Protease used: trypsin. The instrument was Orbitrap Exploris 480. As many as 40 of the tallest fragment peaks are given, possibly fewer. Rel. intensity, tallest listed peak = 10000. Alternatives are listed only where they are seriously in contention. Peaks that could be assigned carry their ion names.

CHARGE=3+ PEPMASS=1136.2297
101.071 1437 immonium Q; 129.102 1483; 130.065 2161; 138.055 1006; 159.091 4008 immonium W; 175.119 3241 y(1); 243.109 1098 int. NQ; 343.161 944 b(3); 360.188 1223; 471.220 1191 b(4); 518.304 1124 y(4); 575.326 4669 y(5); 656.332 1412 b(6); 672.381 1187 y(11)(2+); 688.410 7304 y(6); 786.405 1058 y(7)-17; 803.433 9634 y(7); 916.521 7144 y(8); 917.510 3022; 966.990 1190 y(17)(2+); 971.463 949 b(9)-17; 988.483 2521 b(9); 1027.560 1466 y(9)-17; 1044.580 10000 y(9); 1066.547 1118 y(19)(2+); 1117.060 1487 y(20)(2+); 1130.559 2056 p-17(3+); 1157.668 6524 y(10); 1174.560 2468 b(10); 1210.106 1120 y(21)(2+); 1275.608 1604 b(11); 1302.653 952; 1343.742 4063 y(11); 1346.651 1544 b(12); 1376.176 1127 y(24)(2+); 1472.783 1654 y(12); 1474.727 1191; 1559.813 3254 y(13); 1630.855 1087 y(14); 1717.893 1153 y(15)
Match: LDNQGKFNAWTAQTNSASEWLQIDLGSQKR
Reliability: 0.99
Mods: none; Monoisotopic mass: 3405.6702 Da; Precursor mass error: -0.9 ppm; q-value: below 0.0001; Stretches of unproven order: L1-N3, G5-K6, F7-A9, T14-N15, S27-K29